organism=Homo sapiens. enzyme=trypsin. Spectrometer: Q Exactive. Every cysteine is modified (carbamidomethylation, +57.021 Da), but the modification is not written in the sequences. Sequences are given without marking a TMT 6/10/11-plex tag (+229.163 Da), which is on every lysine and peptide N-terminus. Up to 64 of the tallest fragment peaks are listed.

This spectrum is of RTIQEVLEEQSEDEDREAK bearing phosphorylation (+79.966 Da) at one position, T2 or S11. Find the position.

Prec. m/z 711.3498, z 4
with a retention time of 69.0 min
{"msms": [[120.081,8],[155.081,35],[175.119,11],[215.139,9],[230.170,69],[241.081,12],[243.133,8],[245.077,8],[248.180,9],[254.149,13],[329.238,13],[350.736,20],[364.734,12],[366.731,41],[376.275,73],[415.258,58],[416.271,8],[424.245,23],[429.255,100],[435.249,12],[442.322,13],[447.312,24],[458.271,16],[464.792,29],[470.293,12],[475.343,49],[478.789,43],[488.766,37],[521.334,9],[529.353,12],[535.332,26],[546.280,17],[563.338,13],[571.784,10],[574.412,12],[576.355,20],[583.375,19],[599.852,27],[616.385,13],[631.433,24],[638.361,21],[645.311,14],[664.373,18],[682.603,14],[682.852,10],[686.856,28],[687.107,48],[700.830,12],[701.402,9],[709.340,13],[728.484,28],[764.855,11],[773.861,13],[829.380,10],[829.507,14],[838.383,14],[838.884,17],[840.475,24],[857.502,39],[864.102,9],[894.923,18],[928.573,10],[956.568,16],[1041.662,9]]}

S11 bears the modification, and the peptide is RTIQEVLEEQS[+79.9663]EDEDREAK. Localization to S11 is in line with b5^2+ at 429.255, b6^2+ at 478.789 and b5 at 857.502; localization to T2 is not.

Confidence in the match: 99%
Ion assignments:
int TI	215.139
whole tag	230.170
int LE	243.133
int ED	245.077
b4^2+	364.734
y4^2+	366.731
y1	376.275
y5^2+	424.245
b5^2+	429.255
y2	447.312
b2-NH3	470.293
b6^2+	478.789
y6^2+	488.766
b7^2+	535.332
y7^2+	546.280
y3	576.355
b3-NH3	583.375
b8^2+	599.852
y9-H3PO4^2+	645.311
b9^2+	664.373
p-H3PO4^4+	686.856
p-H3PO4^4+ isotope	687.107
y10-H3PO4^2+	709.340
y11-H3PO4^2+	773.861
a5	829.507
y12-H3PO4^2+	838.383
y12-H3PO4^2+ isotope	838.884
b5-NH3	840.475
b5	857.502
y13-H3PO4^2+	894.923
a6	928.573
b6	956.568